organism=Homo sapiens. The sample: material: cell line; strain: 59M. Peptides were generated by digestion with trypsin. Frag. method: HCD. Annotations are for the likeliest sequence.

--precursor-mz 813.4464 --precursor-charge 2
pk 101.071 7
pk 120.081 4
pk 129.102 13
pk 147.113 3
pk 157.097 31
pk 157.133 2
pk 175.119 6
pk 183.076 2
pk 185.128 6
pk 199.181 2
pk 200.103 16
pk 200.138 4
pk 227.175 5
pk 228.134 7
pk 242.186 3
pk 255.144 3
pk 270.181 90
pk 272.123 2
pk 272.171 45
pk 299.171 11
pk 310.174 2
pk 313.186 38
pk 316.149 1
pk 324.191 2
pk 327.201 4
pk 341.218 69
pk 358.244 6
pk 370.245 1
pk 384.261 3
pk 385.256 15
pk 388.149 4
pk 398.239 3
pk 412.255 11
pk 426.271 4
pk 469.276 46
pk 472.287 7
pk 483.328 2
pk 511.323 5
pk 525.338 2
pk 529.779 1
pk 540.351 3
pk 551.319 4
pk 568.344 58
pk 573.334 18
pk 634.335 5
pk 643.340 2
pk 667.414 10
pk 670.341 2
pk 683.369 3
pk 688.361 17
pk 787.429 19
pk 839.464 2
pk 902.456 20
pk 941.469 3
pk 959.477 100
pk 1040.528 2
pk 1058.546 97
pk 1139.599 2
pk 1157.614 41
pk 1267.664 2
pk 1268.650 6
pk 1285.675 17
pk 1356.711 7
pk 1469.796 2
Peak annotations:
y1 +R	175.119
y2 +P	272.171
y3 +L	385.256
y4 +S	472.287
y5 +T	573.334
y6 +D	688.361
y7 +V	787.429
y8 +D	902.456
y9 +G	959.477
y10 +V	1058.546
y10++	529.779
y11 +V	1157.614
y12 +Q	1285.675
y12++	643.340
y13 +A	1356.711
y14 +L	1469.796
b1 +(carb)-I	157.097
b2 +L	270.181
b3 +A	341.218
b4 +Q	469.276
b5 +V	568.344
b6 +V	667.414
b8 +GD	839.464
y2-NH3	255.144
y9-H2O	941.469
y10-H2O	1040.528
y11-H2O	1139.599
y12-H2O	1267.664
y12-NH3	1268.650
y12-H2O++	634.335
b5-NH3	551.319
a1	129.102
a2	242.186
a5	540.351
internal-LA-CO	157.133
internal-LA	185.128
internal-AQ	200.103
internal-QV-CO	200.138
internal-QV	228.134
internal-VGD	272.123
internal-AQV	299.171
internal-LAQ	313.186
internal-VDT	316.149
internal-QVV	327.201
internal-AQVV	398.239
internal-LAQV	412.255
immonium Q	101.071
Peptide call: (carb)-ILAQVVGDVDTSLPR
How sure: near certain, 99%
Mods: carbamylation on the N-terminus
Elemental formula: C70H120N20O24
Calculated mass: 1624.8784 Da
Mass error: -0.1 ppm
Share of listed intensity explained: 94%
Cleavages seen: 14 of 14
From protein: 116 kDa U5 small nuclear ribonucleoprotein component (EFTUD2, Q15029)
Organism: Homo sapiens
Neutral mass: 1624.878 Da
Order not fixed by the main ion series: none